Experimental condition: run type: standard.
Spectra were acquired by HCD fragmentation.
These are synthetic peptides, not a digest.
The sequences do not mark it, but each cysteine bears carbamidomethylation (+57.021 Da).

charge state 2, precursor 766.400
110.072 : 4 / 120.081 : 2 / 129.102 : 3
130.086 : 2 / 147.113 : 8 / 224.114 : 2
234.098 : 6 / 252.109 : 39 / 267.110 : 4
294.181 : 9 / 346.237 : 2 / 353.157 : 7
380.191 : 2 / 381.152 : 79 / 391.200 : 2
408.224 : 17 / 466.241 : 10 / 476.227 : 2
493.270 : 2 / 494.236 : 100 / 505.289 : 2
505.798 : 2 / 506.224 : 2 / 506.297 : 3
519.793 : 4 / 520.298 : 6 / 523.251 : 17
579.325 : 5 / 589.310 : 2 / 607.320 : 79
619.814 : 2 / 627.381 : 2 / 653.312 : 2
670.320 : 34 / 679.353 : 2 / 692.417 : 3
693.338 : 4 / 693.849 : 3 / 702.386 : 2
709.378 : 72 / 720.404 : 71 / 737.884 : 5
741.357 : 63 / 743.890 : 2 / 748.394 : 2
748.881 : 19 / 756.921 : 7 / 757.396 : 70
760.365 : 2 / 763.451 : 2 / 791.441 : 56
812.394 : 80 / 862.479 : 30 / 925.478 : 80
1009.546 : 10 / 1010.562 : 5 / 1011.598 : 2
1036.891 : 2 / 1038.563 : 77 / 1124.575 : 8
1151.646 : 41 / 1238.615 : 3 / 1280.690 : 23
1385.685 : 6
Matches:
1. GGHEIILAAFDNFK (0.99)
Bonds covered: 13 of 13 | Neutral mass: 1530.785 Da
Fragment assignments: [(110.072, "imm(H)"), (120.081, "imm(F)"), (129.102, "y1-H2O"), (130.086, "y1-NH3"), (147.113, "y1"), (224.114, "a3"), (234.098, "b3-H2O"), (252.109, "b3"), (267.110, "internal HE"), (294.181, "y2"), (353.157, "a4"), (380.191, "internal HEI"), (381.152, "b4"), (391.200, "y3-NH3"), (408.224, "y3"), (466.241, "a5"), (476.227, "b5-H2O"), (494.236, "b5"), (506.224, "y4-NH3"), (523.251, "y4"), (579.325, "a6"), (589.310, "b6-H2O"), (607.320, "b6"), (619.814, "b12^2+"), (670.320, "y5"), (709.378, "y12^2+"), (720.404, "b7"), (737.884, "y13^2+"), (741.357, "y6"), (757.396, "precursor-H2O^2+"), (763.451, "a8"), (791.441, "b8"), (812.394, "y7"), (862.479, "b9"), (925.478, "y8"), (1009.546, "b10"), (1038.563, "y9"), (1124.575, "b11"), (1151.646, "y10"), (1238.615, "b12"), (1280.690, "y11"), (1385.685, "b13")]